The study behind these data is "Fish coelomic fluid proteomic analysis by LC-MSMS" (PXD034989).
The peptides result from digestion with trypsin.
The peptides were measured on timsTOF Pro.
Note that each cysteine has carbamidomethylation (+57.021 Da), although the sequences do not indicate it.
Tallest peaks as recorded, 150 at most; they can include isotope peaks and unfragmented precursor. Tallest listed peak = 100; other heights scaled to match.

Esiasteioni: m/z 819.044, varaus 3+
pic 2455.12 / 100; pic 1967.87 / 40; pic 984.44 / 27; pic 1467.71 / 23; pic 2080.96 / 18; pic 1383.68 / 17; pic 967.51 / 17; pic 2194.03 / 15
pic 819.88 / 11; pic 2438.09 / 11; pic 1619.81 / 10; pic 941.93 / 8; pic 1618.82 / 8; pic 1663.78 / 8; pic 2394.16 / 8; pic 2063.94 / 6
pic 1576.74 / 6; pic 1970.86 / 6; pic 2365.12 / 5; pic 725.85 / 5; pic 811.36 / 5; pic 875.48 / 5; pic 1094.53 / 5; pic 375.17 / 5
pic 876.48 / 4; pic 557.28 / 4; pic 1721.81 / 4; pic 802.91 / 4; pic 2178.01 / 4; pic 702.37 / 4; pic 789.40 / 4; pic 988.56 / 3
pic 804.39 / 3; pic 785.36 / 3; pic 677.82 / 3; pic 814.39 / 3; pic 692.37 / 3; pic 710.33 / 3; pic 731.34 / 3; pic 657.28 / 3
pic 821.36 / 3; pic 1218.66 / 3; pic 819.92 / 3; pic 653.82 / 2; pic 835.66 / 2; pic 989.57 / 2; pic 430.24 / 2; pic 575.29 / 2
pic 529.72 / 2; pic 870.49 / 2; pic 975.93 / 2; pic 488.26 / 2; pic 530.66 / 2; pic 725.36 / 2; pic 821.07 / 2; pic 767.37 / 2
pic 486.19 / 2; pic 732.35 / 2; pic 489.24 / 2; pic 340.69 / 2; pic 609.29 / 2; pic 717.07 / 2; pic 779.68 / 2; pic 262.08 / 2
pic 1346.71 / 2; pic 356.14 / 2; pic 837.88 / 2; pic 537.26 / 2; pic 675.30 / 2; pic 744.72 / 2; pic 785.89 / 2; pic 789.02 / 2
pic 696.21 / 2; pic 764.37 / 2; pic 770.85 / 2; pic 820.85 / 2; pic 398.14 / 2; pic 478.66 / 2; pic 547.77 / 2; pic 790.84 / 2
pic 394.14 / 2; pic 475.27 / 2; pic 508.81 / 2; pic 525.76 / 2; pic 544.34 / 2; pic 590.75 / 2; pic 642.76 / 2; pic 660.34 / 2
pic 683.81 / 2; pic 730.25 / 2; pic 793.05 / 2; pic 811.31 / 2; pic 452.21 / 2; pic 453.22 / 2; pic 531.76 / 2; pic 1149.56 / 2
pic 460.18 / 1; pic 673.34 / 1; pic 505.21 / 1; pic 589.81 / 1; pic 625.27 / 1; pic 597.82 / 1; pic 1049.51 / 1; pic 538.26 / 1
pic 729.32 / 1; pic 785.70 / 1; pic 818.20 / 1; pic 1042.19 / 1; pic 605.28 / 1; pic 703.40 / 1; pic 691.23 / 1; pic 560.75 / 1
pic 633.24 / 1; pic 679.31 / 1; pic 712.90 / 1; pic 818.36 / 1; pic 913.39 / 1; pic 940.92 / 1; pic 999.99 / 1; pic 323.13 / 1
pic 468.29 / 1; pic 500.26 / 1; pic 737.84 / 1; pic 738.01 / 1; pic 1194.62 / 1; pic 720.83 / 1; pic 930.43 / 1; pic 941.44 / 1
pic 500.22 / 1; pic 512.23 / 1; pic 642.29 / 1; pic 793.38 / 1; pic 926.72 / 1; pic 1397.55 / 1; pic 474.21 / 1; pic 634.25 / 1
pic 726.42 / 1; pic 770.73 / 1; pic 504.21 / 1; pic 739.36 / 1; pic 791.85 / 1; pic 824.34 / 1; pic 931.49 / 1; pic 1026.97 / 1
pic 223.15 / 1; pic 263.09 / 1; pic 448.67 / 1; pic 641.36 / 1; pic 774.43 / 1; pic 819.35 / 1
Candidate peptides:
#1 TCLISCGGHIFDNNEGHLASPR [good]
Modifications: only the fixed ones
Elemental formula: C102H159N33O34S2
Theoretical neutral mass: 2454.1169 Da
Cleavages seen: 10 of 21
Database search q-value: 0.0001
Source protein: Vitamin K-dependent protein C (c1r, A0A8D0D1R3)
Location: 184-205
Residues whose order the peaks leave open: C6-G7, G8-F11, N13-G16, H17-L18, A19-R22
Assigned peaks: 262.08: b2, 340.69: y6^2, 375.17: b3, 430.24: y4, 488.26: b4, 547.77: y10^2, 557.28: b5-H2O, 575.29: b5, 605.28: y11^2, 729.32: b13-H2O^2, 785.36: y21^3, 785.70: y21^3 M+1, 940.92: y17^2, 975.93: y18-NH3^2, 984.44: y18^2, 1094.53: y10, 1663.78: y15, 1967.87: y18, 2063.94: y19-NH3, 2080.96: y19, 2194.03: y20, 2455.12: parent
Probable second peptide in the scan: QYQTEITAETGLVGK (2+), giving 774.43: y8, 875.48: y9, 988.56: y10, 1218.66: y12, 1346.71: y13